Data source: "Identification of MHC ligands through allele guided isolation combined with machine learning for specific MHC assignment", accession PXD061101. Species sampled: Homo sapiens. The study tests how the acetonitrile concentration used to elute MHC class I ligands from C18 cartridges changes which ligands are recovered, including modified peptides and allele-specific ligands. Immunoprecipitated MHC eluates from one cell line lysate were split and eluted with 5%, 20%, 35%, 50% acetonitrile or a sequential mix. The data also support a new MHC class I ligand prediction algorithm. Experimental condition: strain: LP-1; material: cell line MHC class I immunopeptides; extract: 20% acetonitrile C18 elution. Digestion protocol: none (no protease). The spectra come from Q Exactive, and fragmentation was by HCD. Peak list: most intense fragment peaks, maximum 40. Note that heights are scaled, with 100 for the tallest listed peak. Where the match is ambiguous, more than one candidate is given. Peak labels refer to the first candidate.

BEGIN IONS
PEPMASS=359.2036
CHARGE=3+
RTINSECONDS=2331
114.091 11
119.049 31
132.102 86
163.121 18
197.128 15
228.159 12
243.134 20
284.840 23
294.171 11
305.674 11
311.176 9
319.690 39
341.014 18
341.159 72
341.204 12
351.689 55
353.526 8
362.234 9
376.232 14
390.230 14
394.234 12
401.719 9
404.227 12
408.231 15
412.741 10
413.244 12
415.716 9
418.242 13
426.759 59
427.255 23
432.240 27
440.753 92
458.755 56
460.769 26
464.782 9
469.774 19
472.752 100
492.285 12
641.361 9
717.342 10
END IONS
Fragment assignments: 114.09 (y(1)-H2O), 132.10 (y(1)), 243.13 (y(2)-H2O), 351.69 (b(5) 2+), 353.53 (parent-NH3 3+), 408.23 (b(6) 2+), 464.78 (y(7) 2+), 472.75 (b(7) 2+), 641.36 (y(5)-H2O)
Leading candidate: M[Oxidation]RLERLEL, 0.95
Mods: oxidation on M1
Mass error: +3.2 ppm
Share of listed intensity explained: 31%
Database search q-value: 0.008
From protein: SUN domain-containing protein 2 (SUN2, Q9UH99)
Location: 303-310
Species: Homo sapiens
Order taken from the database: R2-R5